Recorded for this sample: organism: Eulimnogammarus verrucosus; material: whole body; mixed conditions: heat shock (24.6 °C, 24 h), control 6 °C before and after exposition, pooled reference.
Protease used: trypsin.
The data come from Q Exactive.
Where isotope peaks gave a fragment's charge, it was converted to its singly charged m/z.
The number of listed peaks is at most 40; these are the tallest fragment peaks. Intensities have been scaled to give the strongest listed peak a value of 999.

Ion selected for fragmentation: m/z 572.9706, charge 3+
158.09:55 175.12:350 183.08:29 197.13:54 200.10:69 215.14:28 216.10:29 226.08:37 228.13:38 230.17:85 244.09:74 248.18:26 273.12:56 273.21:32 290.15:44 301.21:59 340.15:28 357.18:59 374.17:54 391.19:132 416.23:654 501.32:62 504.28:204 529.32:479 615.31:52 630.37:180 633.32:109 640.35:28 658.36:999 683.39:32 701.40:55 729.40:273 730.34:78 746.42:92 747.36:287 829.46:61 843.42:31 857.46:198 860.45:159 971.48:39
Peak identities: y1+ (175.12), y2+ (290.15), y3+ (391.19), y4+ (504.28), y5+ (633.32), y6+ (747.36), y7+ (860.45), b1+ (301.21), b2+ (416.23), b3+ (529.32), b4+ (658.36), b5+ (729.40), b6+ (857.46), y1-NH3+ (158.09), y2-NH3+ (273.12), y3-NH3+ (374.17), y5-H2O+ (615.31), y6-NH3+ (730.34), y7-NH3+ (843.42), y8-NH3+ (971.48), b4-H2O+ (640.35), a1+ (273.21), a3+ (501.32), a4+ (630.37), a5+ (701.40), a6+ (829.46), int. LT-H2O (197.13), int. AQ (200.10), int. LT (215.14), int. NE-CO (216.10), int. NE-H2O (226.08), int. LN (228.13), int. NE (244.09), int. LNE (357.18), whole tag (230.17)
Top candidate: [TMT6plex]-ADLEAQLNELTDR (almost certain, 99%)
Mods: a TMT 6/10/11-plex tag on the N-terminus
Elemental formula: C69[13C]4H122N19[15N]O27
Mass error: +0.4 ppm
Explained intensity: 96%
Backbone bonds with an ion: 12 of 12
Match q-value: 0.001
Residues the ladder does not order: none